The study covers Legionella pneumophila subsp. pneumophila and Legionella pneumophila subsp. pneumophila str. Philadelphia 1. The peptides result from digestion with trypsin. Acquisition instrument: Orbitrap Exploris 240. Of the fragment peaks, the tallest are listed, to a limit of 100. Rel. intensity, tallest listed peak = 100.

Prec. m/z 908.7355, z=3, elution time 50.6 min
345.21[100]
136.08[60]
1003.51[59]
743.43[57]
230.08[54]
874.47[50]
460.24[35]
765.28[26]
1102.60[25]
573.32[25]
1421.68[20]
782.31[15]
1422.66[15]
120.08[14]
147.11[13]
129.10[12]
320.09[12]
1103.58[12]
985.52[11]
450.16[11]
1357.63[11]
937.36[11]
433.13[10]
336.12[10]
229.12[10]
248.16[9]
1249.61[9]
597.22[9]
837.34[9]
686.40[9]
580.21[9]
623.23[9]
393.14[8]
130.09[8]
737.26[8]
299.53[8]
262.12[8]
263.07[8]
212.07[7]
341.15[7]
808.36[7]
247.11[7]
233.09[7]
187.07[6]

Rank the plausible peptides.
DNYGFNAATGEYGDM(ox)VEMGILDPTK [99%]

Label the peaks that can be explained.
120.08 immonium F; 129.10 y1-H2O; 130.09 y1-NH3; 136.08 immonium Y; 147.11 y1; 187.07 internal GE; 212.07 b2-H2O; 229.12 internal VE; 230.08 b2; 248.16 y2; 262.12 internal FN; 263.07 internal DM(ox); 320.09 internal GDM(ox); 336.12 internal YGD; 345.21 y3; 393.14 b3; 433.13 b4-NH3; 450.16 b4; 460.24 y4; 573.32 y5; 686.40 y6; 743.43 y7; 765.28 b7-NH3; 782.31 b7; 874.47 y8; 937.36 b9-NH3; 1003.51 y9; 1249.61 y11; 1421.68 y13

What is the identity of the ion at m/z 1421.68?
The identity of the m/z 1421.68 peak is y13: the last 13 residues (GDMVEMGILDPTK), charge 1+.

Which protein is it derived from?
Chaperonin GroEL (groEL, Q5ZXP3, Legionella pneumophila), residues 473 to 497.